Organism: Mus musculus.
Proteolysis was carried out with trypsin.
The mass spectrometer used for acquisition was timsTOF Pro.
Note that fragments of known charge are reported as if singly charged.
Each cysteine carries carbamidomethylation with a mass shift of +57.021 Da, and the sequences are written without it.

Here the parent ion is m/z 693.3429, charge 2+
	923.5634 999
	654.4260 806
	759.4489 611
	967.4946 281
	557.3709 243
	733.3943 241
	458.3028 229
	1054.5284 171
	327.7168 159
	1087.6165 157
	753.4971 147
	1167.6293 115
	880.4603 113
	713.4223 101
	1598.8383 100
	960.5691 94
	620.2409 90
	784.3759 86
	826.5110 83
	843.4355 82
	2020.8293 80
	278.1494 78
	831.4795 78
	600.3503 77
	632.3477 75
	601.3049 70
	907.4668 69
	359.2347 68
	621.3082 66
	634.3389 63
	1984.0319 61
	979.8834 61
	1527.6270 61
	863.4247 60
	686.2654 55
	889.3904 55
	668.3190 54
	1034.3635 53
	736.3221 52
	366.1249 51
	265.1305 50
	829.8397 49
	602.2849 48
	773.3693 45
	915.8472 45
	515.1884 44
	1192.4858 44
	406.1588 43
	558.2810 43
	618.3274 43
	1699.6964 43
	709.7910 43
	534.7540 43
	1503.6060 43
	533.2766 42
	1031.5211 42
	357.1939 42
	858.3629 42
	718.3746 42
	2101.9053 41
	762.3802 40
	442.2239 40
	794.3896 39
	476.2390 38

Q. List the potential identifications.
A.
- MSLSSFTVNRPF (prob. 99%)

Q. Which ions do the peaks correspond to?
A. y8 (967.4946), y6 (733.3943), y9 (1054.5284), y7 (880.4603), y5 (632.3477), y7-NH3 (863.4247), b7-H2O (736.3221), b11-NH3++ (602.2849), y4 (533.2766)

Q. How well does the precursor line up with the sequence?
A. The computed m/z is 693.3477; the error is therefore -7.0 ppm.